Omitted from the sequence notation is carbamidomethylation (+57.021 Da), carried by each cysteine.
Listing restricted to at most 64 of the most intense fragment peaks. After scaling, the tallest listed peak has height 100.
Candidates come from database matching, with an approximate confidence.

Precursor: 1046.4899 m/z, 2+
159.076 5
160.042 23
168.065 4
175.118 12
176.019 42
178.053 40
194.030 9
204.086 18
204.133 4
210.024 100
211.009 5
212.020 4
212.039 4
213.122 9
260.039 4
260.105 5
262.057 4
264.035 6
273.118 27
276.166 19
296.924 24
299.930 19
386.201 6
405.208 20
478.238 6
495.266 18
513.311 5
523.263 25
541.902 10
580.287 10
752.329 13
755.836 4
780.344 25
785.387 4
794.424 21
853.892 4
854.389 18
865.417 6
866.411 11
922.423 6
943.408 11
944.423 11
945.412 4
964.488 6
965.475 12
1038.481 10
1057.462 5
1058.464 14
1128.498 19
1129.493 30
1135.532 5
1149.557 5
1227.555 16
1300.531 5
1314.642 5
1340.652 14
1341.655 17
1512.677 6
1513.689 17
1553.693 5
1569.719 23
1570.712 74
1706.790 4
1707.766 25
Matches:
  SANLHGGDLVANYPYDETR, 99%
PTMs: none
Mass error: -0.2 ppm
Protein match: Carboxypeptidase E (CPE, P16870)
Position in protein: 244-262
Organism: Homo sapiens
Peptide ends: one end was not made by the enzyme
Fragment annotation: 159.076 is b2, 175.118 is y1, 273.118 is b3, 276.166 is y2, 386.201 is b4, 405.208 is y3, 495.266 is a5, 523.263 is b5, 580.287 is b6, 752.329 is b8, 780.344 is y6, 853.892 is y15 2+, 865.417 is b9, 943.408 is y7, 964.488 is b10, 1057.462 is y8, 1128.498 is y9, 1149.557 is b12, 1227.555 is y10, 1340.652 is y11, 1341.655 is y11 13C, 1512.677 is y13, 1569.719 is y14, 1706.790 is y15

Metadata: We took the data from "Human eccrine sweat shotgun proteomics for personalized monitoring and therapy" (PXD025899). Species sampled: Homo sapiens. Conditions of this sample: run type: pooled QC. Proteins were cut into peptides with trypsin. Fragmentation was carried out by HCD, with Q Exactive Plus as the instrument.